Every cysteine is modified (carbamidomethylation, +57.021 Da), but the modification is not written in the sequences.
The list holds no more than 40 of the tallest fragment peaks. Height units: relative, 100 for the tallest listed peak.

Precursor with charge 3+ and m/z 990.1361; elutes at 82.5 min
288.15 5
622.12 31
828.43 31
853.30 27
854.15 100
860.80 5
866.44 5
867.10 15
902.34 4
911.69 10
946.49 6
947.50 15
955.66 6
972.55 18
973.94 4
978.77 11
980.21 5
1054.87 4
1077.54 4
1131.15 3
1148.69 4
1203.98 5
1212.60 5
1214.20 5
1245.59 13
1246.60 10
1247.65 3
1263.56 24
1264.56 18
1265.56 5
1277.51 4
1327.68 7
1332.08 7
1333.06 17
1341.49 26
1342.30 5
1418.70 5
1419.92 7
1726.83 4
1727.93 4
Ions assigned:
- y2, 288.15
- y10²⁺, 622.12
- y14²⁺, 853.30
- y16²⁺, 946.49
- y18²⁺, 1054.87
- y21³⁺, 828.43
- y22³⁺, 866.44
- y24³⁺, 947.50
- b9, 1077.54
- b10, 1148.69
- b11, 1263.56
- b15, 1726.83
- b23²⁺, 1341.49
- b11-H2O, 1245.59
- b23-H2O²⁺, 1332.08
- b23-NH3²⁺, 1333.06
- b11-H2O isotope, 1246.60
- b11 isotope, 1264.56
- b15 isotope, 1727.93
First choice: ELEDRFASEAN[Deamidated]GYQDNIARLEEEIR
ID confidence: about even

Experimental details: Species of origin: Mus musculus. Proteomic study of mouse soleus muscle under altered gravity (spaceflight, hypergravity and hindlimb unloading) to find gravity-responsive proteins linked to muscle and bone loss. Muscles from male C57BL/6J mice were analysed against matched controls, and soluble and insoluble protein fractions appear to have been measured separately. Sample conditions: strain: C57BL/6J; material: soleus muscle; treatment: hypergravity. The proteins had been digested by trypsin. Spectra were acquired on LTQ Orbitrap Elite. Fragment m/z values are accurate only to about 0.5.